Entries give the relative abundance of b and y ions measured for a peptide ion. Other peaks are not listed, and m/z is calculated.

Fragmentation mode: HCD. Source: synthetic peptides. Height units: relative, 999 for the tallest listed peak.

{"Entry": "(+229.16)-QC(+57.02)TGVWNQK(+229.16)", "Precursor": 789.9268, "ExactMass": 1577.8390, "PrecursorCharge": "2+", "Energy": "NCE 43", "mz_values": [358.2288, 676.3286, 376.2757, 518.2595, 775.3970, 504.3343, 618.3773, 804.4565, 619.3071, 961.4763, 1075.5193, 960.5464, 1221.6248, 903.5250, 1061.5941, 1203.5778], "intensity_values": [999, 749, 649, 410, 410, 350, 310, 240, 210, 90, 90, 60, 50, 40, 30, 20], "ion": ["b1", "b4", "y1", "b2", "b5", "y2", "y3", "y4", "b3", "b6", "b7", "y6", "y8", "y5", "y7", "b8"]}

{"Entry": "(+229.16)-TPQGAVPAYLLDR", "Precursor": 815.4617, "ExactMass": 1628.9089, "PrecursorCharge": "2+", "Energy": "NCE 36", "mz_values": [331.2179, 1299.7056, 175.1190, 847.4672, 783.4562, 684.3878, 1074.5942, 951.5461, 613.3507, 946.5356, 1202.6528, 556.3292, 1114.6094, 516.3140, 1017.5728, 1455.8044, 290.1459, 403.2299, 650.3564, 679.3774, 750.4145, 1227.6935, 424.2372], "intensity_values": [999, 909, 769, 509, 440, 370, 240, 120, 100, 90, 80, 70, 70, 60, 60, 60, 50, 50, 40, 40, 30, 30, 10], "ion": ["b1", "y12", "y1", "y7", "b6", "b5", "y10", "b8", "b4", "y8", "y11", "b3", "b9", "y4", "y9", "b12", "y2", "y3", "y12(2+)", "y5", "y6", "b10", "y7(2+)"]}

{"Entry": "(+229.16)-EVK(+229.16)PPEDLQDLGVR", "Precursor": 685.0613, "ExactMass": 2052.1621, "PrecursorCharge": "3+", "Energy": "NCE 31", "mz_values": [805.4455, 444.2929, 627.3607, 408.2732, 800.4625, 1238.6376, 890.4983, 175.1190, 569.8472, 940.0325, 847.9855, 359.2128, 683.9028, 747.9321, 815.5391, 861.9875, 619.8224, 798.4514, 915.4894, 458.2812, 1141.5848, 456.7996, 331.2088, 559.3198, 687.3784, 1044.5320], "intensity_values": [999, 639, 559, 280, 250, 240, 180, 130, 120, 120, 90, 80, 70, 70, 70, 70, 60, 60, 60, 50, 50, 40, 30, 20, 20, 20], "ion": ["b10(2+)", "y4", "b7(2+)", "b3(2+)", "y7", "y11", "b12(2+)", "y1", "b6(2+)", "b13(2+)", "y13(2+)", "b1", "b8(2+)", "b9(2+)", "b3", "b11(2+)", "y11(2+)", "y12(2+)", "y8", "b2", "y10", "b4(2+)", "y3", "y5", "y6", "y9"]}

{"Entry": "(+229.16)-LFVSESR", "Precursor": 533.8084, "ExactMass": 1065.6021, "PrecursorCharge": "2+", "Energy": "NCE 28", "mz_values": [262.1510, 805.4657, 343.2543, 724.3624, 175.1190, 589.3911, 490.3227, 676.4232, 892.4977, 577.2940, 478.2256], "intensity_values": [999, 500, 140, 120, 110, 110, 70, 70, 60, 40, 20], "ion": ["y2", "b5", "b1", "y6", "y1", "b3", "b2", "b4", "b6", "y5", "y4"]}

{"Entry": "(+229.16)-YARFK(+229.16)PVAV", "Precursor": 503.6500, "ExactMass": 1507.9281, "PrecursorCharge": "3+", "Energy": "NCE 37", "mz_values": [189.1234, 310.6895, 393.2336, 118.0863, 385.2445, 558.8582, 562.8527, 464.2707, 660.9133, 767.4402, 742.5024], "intensity_values": [999, 916, 833, 666, 583, 583, 583, 500, 416, 416, 333], "ion": ["y2", "b3(2+)", "b1", "y1", "y4", "y8(2+)", "b5(2+)", "b2", "b7(2+)", "b4", "y5"]}

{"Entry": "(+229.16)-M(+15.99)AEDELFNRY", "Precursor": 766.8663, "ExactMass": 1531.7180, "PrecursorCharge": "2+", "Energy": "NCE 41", "mz_values": [841.4203, 1156.5270, 712.3777, 956.4472, 821.3549, 1085.4899, 338.1823, 452.2252, 599.2936, 1081.5073, 377.2056, 934.4389, 182.0812, 448.2427], "intensity_values": [999, 432, 419, 283, 230, 149, 122, 95, 95, 81, 67, 67, 40, 27], "ion": ["y6", "y9", "y5", "y7", "b5", "y8", "y2", "y3", "y4", "b7", "b1", "b6", "y1", "b2"]}

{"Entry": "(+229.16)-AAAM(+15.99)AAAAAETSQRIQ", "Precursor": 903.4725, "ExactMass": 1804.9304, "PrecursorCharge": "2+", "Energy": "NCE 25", "mz_values": [830.4379, 732.3912, 1074.5452, 773.8959, 372.2444, 443.2816, 803.4283, 1003.5167, 301.2073, 661.3541, 932.4796, 590.3170, 1145.5909, 874.4654, 1216.6281, 861.4424, 1505.7377, 945.5025, 631.3522, 1434.7006, 1363.6635, 544.3202, 147.0764, 416.2616, 1175.5928], "intensity_values": [999, 539, 490, 430, 300, 300, 290, 290, 270, 250, 230, 220, 220, 210, 210, 140, 140, 130, 110, 110, 90, 60, 50, 50, 50], "ion": ["b15(2+)", "b6", "b10", "b14(2+)", "b2", "b3", "b7", "y9", "b1", "b5", "y8", "b4", "y11", "b8", "y12", "y7", "y15", "b9", "y5", "y14", "y13", "y4", "y1", "y3", "b11"]}

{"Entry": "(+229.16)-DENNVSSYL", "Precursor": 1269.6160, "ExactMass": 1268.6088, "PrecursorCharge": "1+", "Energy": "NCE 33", "mz_values": [702.3256, 801.3940, 888.4260, 975.4581, 345.1971, 588.2827, 474.2397, 1138.5214, 295.1652], "intensity_values": [999, 659, 400, 310, 290, 290, 250, 160, 10], "ion": ["b4", "b5", "b6", "b7", "b1", "b3", "b2", "b8", "y2"]}

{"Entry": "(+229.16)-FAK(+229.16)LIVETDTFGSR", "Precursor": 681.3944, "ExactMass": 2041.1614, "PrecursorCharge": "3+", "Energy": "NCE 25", "mz_values": [738.4473, 567.2885, 516.3545, 1011.4742, 630.4100, 565.8887, 459.8125, 912.4058, 934.5321, 833.4723, 175.1190, 788.9712, 403.2704, 783.3632, 891.0161, 377.2386, 862.5054], "intensity_values": [999, 589, 549, 320, 280, 250, 230, 130, 120, 110, 100, 100, 90, 90, 90, 70, 70], "ion": ["b9(2+)", "y5", "b5(2+)", "y9", "b7(2+)", "b6(2+)", "b4(2+)", "y8", "b13(2+)", "y13(2+)", "y1", "b10(2+)", "b3(2+)", "y7", "b12(2+)", "b1", "b11(2+)"]}

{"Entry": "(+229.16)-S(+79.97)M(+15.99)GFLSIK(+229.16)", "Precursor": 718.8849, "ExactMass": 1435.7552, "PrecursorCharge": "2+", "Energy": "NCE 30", "mz_values": [376.2757, 576.3918, 397.1686, 689.4759, 489.3598, 893.5658, 1040.6012, 748.2938, 836.5443, 861.3779, 601.2254], "intensity_values": [999, 599, 519, 450, 280, 270, 150, 140, 120, 110, 50], "ion": ["y1", "y3", "b1", "y4", "y2", "y6", "y7", "b4", "y5", "b5", "b3"]}

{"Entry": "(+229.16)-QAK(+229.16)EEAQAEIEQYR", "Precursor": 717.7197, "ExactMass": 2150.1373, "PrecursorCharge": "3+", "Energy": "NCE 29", "mz_values": [722.3958, 843.4592, 522.8081, 558.3267, 622.3560, 657.8745, 708.3675, 778.9379, 897.4652, 907.4885, 175.1190, 458.2868, 466.2408, 595.2834, 908.4472, 989.0201], "intensity_values": [999, 749, 500, 500, 500, 500, 500, 500, 500, 500, 250, 250, 250, 250, 250, 250], "ion": ["b9(2+)", "b11(2+)", "b5(2+)", "b6(2+)", "b7(2+)", "b8(2+)", "y5", "b10(2+)", "y13(2+)", "b12(2+)", "y1", "b4(2+)", "y3", "y4", "y7", "b13(2+)"]}

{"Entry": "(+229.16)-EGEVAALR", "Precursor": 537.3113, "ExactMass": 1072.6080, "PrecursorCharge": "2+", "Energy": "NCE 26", "mz_values": [175.1190, 786.4195, 715.3824, 545.2769, 899.5035, 529.3456, 644.3453, 359.2128, 430.2773, 288.2030], "intensity_values": [999, 549, 390, 280, 280, 230, 150, 140, 40, 30], "ion": ["y1", "b6", "b5", "b3", "b7", "y5", "b4", "b1", "y4", "y2"]}

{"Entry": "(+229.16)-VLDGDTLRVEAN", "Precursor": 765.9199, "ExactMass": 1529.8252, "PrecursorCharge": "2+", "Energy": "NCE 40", "mz_values": [329.2386, 557.3496, 729.3980, 830.4457, 802.4418, 442.3227, 974.4902, 133.0608, 550.3191, 664.3746, 204.0979, 614.3711, 943.5298, 1089.5171, 1202.6012, 588.3100, 699.8931, 701.3940, 333.1405, 401.7245, 599.8533, 432.2089, 917.4687], "intensity_values": [999, 629, 569, 320, 310, 280, 230, 220, 170, 130, 120, 90, 80, 50, 50, 40, 40, 30, 20, 20, 20, 10, 10], "ion": ["b1", "b3", "b5", "b6", "y7", "b2", "y9", "y1", "b8(2+)", "b10(2+)", "y2", "b4", "b7", "y10", "y11", "y5", "b11(2+)", "y6", "y3", "y7(2+)", "b9(2+)", "y4", "y8"]}